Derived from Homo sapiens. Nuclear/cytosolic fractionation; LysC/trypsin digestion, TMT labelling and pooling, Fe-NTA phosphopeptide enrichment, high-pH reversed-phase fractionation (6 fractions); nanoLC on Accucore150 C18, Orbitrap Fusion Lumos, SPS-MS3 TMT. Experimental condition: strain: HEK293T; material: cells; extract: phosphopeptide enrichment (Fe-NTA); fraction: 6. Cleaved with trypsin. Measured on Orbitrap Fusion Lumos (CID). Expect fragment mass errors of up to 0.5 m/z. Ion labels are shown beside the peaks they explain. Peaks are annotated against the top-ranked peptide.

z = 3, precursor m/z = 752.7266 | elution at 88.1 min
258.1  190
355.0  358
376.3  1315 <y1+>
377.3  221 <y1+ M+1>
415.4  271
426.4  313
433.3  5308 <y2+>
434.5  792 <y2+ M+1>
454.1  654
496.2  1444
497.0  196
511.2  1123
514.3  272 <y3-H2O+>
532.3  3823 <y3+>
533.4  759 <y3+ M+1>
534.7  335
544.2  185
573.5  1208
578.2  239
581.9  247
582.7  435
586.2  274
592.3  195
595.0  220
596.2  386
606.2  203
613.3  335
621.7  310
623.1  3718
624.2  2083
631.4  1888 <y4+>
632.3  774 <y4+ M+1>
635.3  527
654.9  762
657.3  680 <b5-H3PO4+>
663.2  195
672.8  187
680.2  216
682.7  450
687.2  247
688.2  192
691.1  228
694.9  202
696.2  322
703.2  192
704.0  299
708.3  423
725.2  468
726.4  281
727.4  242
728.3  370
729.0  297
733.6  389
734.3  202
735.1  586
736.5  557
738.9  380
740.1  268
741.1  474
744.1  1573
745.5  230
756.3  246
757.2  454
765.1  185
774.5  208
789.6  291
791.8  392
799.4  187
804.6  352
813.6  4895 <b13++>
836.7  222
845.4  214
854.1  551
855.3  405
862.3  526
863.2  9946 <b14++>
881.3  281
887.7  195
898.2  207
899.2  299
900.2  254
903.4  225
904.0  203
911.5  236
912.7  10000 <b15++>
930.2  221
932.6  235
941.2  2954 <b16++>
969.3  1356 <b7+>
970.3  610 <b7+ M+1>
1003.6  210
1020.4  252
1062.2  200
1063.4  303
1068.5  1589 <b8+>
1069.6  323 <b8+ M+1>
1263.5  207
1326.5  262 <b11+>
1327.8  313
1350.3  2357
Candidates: {"(tmt)-SAT(ph)DADVVNSGWLVVGK(tmt)": 0.50, "(tmt)-S(ph)ATDADVVNSGWLVVGK(tmt)": 0.45}
The site of the modification is ambiguous.
From protein: Golgi-specific brefeldin A-resistance guanine nucleotide exchange factor 1 (GBF1, Q92538); Position in protein: 1336-1352; Organism: Homo sapiens; Precursor neutral mass: 2255.158 Da